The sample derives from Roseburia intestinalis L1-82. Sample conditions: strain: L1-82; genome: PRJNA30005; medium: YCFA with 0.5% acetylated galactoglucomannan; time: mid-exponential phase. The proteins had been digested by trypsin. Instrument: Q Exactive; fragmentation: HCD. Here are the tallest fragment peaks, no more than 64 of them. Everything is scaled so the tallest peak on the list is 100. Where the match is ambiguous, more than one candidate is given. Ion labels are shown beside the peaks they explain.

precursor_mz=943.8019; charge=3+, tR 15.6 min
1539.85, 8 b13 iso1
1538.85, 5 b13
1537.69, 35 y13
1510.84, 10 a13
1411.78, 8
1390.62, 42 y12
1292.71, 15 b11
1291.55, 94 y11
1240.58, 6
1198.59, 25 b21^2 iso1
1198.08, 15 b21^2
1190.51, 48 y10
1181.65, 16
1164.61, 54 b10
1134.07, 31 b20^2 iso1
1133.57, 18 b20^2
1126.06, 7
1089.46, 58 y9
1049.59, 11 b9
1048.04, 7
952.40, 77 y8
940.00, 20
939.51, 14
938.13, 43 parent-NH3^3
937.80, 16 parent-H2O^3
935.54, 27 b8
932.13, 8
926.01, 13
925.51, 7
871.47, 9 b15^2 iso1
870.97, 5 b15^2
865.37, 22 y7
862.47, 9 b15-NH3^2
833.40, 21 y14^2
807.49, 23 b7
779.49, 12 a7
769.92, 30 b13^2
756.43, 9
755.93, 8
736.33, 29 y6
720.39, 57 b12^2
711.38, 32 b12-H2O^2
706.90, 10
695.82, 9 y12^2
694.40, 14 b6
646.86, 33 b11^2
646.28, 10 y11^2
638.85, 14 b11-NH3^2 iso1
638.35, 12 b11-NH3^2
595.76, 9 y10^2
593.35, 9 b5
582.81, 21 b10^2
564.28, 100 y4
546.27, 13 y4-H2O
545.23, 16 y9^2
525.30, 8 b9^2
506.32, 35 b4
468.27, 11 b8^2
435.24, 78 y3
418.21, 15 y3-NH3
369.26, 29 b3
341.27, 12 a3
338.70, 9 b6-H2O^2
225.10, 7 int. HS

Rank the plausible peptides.
RVIHSTLQNDKFVTTHSEGDEPYR
Confidence: firm, 99%

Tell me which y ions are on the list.
y3, y4, y6, y7, y8, y9, y10, y11, y12, y13 and y14.

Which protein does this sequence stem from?
RNA-binding protein KhpB (khpB, C7GCL1), residues 176 to 199.